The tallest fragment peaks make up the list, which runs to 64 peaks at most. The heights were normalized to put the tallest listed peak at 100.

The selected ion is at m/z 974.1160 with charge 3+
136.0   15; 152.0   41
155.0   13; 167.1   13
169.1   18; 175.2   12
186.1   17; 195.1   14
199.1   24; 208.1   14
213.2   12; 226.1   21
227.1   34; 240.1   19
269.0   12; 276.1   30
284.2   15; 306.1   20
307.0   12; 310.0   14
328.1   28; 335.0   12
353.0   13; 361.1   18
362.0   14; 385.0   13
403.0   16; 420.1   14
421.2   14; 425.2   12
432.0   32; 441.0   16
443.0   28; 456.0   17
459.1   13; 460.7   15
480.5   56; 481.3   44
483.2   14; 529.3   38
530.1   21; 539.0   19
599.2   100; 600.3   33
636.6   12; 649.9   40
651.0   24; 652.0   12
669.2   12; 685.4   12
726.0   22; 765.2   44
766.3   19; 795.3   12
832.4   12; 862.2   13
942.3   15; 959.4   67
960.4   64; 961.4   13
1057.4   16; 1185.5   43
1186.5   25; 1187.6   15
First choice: unknown

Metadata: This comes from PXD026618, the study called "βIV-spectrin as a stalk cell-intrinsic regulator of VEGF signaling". The specimen is from Mus musculus. The study asks how the cytoskeletal protein betaIV-spectrin regulates sprouting angiogenesis and VEGF receptor 2 signaling. Proteomes and phosphoproteomes of control and betaIV-spectrin knockdown (shRNA) mouse embryonic endothelial cells were compared by label-free LC-MS/MS. The sample: material: endothelial cells; extract: phosphopeptide enrichment, TiO2. Data were collected on Orbitrap Fusion Lumos. MS2 resolution: low (0.5 m/z tolerance).